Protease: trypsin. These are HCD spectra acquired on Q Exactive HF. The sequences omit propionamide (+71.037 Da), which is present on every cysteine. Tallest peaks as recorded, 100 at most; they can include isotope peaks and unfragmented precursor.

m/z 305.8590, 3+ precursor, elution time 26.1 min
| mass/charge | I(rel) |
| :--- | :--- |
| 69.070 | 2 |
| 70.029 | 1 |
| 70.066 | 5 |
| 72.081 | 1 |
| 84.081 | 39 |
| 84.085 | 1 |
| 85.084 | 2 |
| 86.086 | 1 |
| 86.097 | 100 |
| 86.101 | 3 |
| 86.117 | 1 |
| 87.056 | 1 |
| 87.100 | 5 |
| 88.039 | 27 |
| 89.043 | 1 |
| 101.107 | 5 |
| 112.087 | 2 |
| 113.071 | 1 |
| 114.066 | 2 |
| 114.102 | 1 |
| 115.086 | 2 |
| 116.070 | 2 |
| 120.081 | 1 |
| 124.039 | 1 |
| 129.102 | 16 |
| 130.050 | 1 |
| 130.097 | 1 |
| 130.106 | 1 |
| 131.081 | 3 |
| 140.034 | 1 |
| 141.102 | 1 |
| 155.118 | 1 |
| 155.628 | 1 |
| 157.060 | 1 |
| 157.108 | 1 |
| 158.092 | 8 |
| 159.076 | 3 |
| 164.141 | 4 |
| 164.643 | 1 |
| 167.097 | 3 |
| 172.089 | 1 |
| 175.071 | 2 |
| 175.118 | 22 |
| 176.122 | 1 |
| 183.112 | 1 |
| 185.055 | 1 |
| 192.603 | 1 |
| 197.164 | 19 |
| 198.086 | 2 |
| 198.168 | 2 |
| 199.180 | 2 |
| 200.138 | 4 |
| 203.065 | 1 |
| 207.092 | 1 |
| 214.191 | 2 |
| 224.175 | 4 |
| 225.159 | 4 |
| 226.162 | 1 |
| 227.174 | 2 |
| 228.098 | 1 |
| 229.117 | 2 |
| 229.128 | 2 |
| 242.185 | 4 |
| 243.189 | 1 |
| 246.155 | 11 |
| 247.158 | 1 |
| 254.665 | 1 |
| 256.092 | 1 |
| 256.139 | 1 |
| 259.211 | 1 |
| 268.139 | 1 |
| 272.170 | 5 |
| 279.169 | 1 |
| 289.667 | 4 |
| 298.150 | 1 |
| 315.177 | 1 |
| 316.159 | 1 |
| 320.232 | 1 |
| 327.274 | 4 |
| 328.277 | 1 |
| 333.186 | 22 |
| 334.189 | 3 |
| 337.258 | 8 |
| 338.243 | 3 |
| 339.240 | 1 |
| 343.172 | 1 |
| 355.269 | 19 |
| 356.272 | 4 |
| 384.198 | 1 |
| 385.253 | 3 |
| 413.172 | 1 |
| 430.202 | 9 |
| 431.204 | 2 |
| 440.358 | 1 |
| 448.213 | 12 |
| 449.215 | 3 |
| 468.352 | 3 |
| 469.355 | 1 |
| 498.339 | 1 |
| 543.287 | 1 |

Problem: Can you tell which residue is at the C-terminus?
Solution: Arginine, i.e. R.

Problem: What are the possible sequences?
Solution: KLILDSAR [very high, 99%]

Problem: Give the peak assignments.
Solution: imm. K-NH3 = 84.08, imm. K-NH3 iso1 = 85.08, imm. L/I = 86.10, imm. D = 88.04, imm. D iso1 = 89.04, a(1) = 101.11, imm. R-NH3 = 112.09, internal SA-CO = 131.08, y(1)-H2O = 157.11, y(1)-NH3 = 158.09, internal SA = 159.08, y(3)++ = 167.10, internal DS-CO = 175.07, y(1) = 175.12, y(1) iso1 = 176.12, internal DS-H2O = 185.06, internal LI-CO = 199.18, internal DS = 203.07, a(2) = 214.19, b(2)-H2O = 224.18, b(2)-NH3 = 225.16, b(2)-NH3 iso1 = 226.16, internal LI = 227.17, internal LD = 229.12, y(2)-NH3 = 229.13, b(2) = 242.19, b(2) iso1 = 243.19, y(2) = 246.16, y(2) iso1 = 247.16, y(3)-H2O = 315.18, y(3)-NH3 = 316.16, a(3) = 327.27, a(3) iso1 = 328.28, y(3) = 333.19, y(3) iso1 = 334.19, b(3)-H2O = 337.26, b(3)-NH3 = 338.24, b(3) = 355.27, b(3) iso1 = 356.27, y(4)-H2O = 430.20, y(4)-H2O iso1 = 431.20, a(4) = 440.36, y(4) = 448.21, y(4) iso1 = 449.22, b(4) = 468.35, b(4) iso1 = 469.36, y(5)-H2O = 543.29

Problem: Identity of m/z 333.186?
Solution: mz=333.186; ion=y(3); description=the last 3 residues (SAR), charge 1+